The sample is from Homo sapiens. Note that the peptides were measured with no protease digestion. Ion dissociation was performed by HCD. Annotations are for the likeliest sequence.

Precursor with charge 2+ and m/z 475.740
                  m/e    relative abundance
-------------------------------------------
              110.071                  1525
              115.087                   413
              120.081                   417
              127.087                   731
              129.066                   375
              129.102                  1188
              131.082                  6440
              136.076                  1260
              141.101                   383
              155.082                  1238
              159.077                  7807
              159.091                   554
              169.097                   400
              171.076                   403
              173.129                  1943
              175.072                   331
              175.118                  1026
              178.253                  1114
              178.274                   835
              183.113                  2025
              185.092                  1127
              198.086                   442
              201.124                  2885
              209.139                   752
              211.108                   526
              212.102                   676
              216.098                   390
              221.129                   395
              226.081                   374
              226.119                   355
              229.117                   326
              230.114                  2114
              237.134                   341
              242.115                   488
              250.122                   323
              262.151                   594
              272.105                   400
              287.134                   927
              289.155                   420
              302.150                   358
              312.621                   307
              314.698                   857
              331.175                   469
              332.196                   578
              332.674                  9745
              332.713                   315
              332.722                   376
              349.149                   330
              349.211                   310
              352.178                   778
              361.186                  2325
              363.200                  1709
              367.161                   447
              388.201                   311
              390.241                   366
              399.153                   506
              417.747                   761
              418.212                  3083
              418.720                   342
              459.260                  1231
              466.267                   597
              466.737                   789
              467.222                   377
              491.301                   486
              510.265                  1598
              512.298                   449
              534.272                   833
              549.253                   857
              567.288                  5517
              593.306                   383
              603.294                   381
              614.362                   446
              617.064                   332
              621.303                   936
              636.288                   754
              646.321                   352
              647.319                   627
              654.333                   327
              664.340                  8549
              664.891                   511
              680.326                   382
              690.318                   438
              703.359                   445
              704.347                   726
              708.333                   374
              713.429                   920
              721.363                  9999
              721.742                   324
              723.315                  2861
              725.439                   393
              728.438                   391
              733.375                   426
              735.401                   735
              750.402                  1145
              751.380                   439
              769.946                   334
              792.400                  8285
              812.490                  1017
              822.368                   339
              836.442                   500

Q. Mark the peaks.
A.
721.363 y7
332.674 y6^2
664.340 y6
792.400 y8
159.077 b2
131.082 a2
567.288 y5
361.186 y7^2
230.114 b3
363.200 y3
510.265 y4
155.082 internal-GP
175.118 y1
287.134 b4
466.737 parent-H2O^2
352.178 y7-H2O^2
127.087 internal-GP-CO
212.102 b3-H2O
647.319 y6-NH3
262.151 y2
703.359 y7-H2O
120.081 imm. F
467.222 parent-NH3^2
129.066 internal-AG
302.150 internal-PGF
226.119 internal-AGP

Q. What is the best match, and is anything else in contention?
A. SAAGPGFTSR [very high, 99%]

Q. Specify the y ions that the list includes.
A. y1, y2, y3, y4, y5, y6, y7 and y8.